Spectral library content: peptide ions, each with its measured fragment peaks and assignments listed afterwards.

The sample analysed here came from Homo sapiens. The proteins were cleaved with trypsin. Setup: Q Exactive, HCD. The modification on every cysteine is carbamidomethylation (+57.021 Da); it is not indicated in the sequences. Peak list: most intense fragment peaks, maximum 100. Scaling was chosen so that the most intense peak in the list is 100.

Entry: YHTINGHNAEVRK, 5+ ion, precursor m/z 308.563
[107.049] 3;
[110.064] 3;
[110.072] 100 [Imm-H];
[112.051] 3;
[112.087] 4 [Imm-R-17];
[115.087] 4;
[117.091] 2;
[119.049] 23;
[120.081] 15;
[122.071] 4;
[129.103] 34 [y1-18];
[129.749] 2;
[130.087] 20 [y1-17];
[130.095] 2;
[136.076] 66 [Imm-Y];
[147.044] 28;
[147.113] 21 [y1];
[155.080] 3;
[158.093] 4 [int. NA-28];
[166.061] 4;
[167.093] 4 [int. GH-28];
[175.119] 23;
[177.077] 4;
[178.062] 5;
[180.064] 3;
[183.114] 3;
[186.088] 2 [int. NA];
[187.145] 6;
[190.589] 3;
[195.089] 27 [int. GH];
[199.181] 4;
[201.101] 4;
[201.123] 13;
[201.645] 14 [y3(2+)];
[213.087] 3;
[218.151] 3;
[221.104] 3 [int. HT-18];
[222.124] 10;
[228.114] 3;
[239.114] 12 [int. HT];
[239.151] 10;
[244.138] 13;
[247.082] 10;
[247.107] 3;
[252.109] 4 [int. HN];
[256.110] 6;
[256.139] 2;
[257.162] 3 [y4-18(2+)];
[258.865] 5;
[267.915] 3;
[273.135] 4 [a2];
[274.187] 17;
[275.079] 3;
[276.874] 6;
[284.105] 9;
[285.162] 3 [y7(3+)];
[286.188] 4 [y2-17];
[290.986] 3;
[291.118] 3;
[292.103] 6;
[292.488] 3;
[296.469] 3;
[301.129] 56 [b2];
[303.183] 3;
[303.213] 18 [y2];
[304.166] 5 [y8(3+)];
[306.193] 6;
[306.677] 3;
[316.827] 4;
[324.203] 5;
[330.833] 12;
[340.140] 3;
[357.158] 3;
[358.155] 3;
[371.714] 3;
[372.210] 3;
[374.179] 2 [a3];
[384.168] 12 [b3-18];
[385.262] 3 [y3-17];
[390.247] 5;
[392.213] 5;
[401.196] 5;
[402.177] 25 [b3];
[402.284] 26 [y3];
[403.232] 5;
[404.234] 5;
[419.204] 10;
[427.234] 3 [y7(2+)];
[429.245] 3;
[455.748] 3 [y8(2+)];
[460.741] 6;
[497.297] 4;
[513.319] 4 [y4-18];
[531.329] 10 [y4];
[560.807] 3 [y10-17(2+)];
[588.313] 3;
[598.349] 4;
[716.408] 11 [y6];
[1116.215] 3
Match confidence: almost certain